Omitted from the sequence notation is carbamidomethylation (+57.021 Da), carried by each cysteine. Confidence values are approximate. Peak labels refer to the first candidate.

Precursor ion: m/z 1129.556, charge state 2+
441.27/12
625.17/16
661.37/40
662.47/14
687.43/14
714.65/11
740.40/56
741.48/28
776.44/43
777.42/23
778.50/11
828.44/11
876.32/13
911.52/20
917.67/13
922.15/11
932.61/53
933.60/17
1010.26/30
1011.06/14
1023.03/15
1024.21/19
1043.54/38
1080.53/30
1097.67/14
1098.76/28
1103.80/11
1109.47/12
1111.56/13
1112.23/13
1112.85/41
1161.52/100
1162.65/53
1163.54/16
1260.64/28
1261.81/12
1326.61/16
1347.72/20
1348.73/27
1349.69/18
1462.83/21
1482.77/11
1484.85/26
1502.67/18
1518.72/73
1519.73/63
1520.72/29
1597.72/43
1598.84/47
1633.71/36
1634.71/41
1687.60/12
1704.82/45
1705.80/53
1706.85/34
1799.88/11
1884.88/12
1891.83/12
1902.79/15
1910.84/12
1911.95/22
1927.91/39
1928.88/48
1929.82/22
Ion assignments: y6+ 661.37, y7+ +D 776.44, y9+ +GV 932.61, y11+ +TQ 1161.52, y12+ +V 1260.64, y13+ +S 1347.72, y15+ +GN 1518.72, y16+ +D 1633.71, y17+ +A 1704.82, y19++ +WK 1010.26, b6+ 740.40, b8+ +GN 911.52, b10+ +SV 1097.67, b12+ +TQ 1326.61, b14+ +GV 1482.77, b15+ +D 1597.72, b17+ +TT 1799.88, b18+ +Q 1927.91, y4-H2O+ 441.27, y10-NH3+ 1043.54, b10-NH3+ 1080.53, b18-NH3+ 1910.84, y6+ isotope 662.47, b6+ isotope 741.48, y7+ isotope 777.42, y9+ isotope 933.60, y11+ isotope 1162.65, y12+ isotope 1261.81, y15+ isotope 1519.73, b15+ isotope 1598.84, y16+ isotope 1634.71, y17+ isotope 1705.80, b18+ isotope 1928.88
Proposed peptide: [Delta:H(2)C(2)]-VNWKADGNSVTQGVDTTQPSK 0.75
Observed mass: 2257.097 Da

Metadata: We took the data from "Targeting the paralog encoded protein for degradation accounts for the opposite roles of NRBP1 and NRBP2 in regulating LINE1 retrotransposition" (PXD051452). Sample source (organism): Homo sapiens. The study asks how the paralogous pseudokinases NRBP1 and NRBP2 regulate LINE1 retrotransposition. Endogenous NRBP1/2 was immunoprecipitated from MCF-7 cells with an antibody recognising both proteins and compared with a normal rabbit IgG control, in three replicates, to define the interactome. Sample conditions: strain: MCF-7; material: cells; extract: immunoprecipitate, in-gel trypsin digest. Protein digestion was performed with trypsin. Low-resolution MS/MS; allow 0.5 m/z on fragment masses.